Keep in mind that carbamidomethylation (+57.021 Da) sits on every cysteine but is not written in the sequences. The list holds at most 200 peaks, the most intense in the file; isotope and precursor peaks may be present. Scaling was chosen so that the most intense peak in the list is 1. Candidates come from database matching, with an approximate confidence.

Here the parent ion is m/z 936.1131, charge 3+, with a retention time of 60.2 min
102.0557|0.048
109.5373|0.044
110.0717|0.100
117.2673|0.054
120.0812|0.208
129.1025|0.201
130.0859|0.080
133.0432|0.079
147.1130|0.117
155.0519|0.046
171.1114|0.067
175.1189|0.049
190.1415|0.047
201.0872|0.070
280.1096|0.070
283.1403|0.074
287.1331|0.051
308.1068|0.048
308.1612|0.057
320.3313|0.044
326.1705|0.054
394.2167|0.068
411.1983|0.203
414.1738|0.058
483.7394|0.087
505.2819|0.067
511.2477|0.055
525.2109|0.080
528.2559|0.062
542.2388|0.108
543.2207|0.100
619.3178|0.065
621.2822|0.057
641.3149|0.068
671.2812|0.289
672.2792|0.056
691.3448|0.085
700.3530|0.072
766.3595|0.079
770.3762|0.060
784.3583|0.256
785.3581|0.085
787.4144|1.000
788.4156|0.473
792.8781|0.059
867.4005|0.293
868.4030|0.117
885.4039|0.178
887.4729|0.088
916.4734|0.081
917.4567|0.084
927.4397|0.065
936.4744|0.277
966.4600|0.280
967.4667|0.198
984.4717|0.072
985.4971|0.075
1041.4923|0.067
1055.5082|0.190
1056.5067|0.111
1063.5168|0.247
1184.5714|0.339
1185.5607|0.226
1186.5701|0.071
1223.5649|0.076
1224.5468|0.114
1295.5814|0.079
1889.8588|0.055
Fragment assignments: 147.1130 = y1 +K, 505.2819 = y4 +QMV, 619.3178 = y5 +N, 787.4144 = y7 +PA, 394.2167 = y7^2+, 916.4734 = y8 +E, 1063.5168 = y9 +F, 1223.5649 = y10 +C, 414.1738 = b3 +(+42.01)-AYH, 543.2207 = b4 +E, 671.2812 = b5 +Q, 784.3583 = b6 +L, 885.4039 = b7 +T, 984.4717 = b8 +V, 1055.5082 = b9 +A, 528.2559 = b9^2+, 1184.5714 = b10 +E, 129.1025 = y1-H2O, 130.0859 = y1-NH3, 770.3762 = y7-NH3, 525.2109 = b4-H2O, 766.3595 = b6-H2O, 867.4005 = b7-H2O, 966.4600 = b8-H2O, 483.7394 = b8-H2O^2+, 691.3448 = b12-NH3^2+, 171.1114 = internal VA, 201.0872 = internal AE, 280.1096 = internal CF-CO, 283.1403 = internal PAN, 287.1331 = internal TNA, 308.1068 = internal CF, 411.1983 = internal PANQ, 542.2388 = internal PANQM, 102.0557 = immonium E, 110.0717 = immonium H, 120.0812 = immonium F, 133.0432 = immonium C(cam), 672.2792 = b5 M+1, 785.3581 = b6 M+1, 788.4156 = y7 M+1, 868.4030 = b7-H2O M+1, 967.4667 = b8-H2O M+1, 1056.5067 = b9 M+1
Proposed peptide: (+42.01)-AYHEQLTVAEITNACFEPANQMVK
Probability: 0.85
Mods: acetylation on the N-terminus
Formula: C122H188N32O40S2
Theoretical neutral mass: 2805.3102 Da
Mass error: +2.6 ppm
Intensity explained: 78%
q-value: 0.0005
Taxon: Homo sapiens
Precursor neutral mass: 2805.317 Da

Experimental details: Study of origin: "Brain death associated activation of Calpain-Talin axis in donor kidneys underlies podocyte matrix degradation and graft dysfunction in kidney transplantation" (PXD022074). Organism(s): Homo sapiens. Sample conditions: run type: fraction series; material: kidney cortex biopsy, pooled; fraction: gel slice 13. The proteins underwent trypsin digestion. Measured on Q Exactive HF.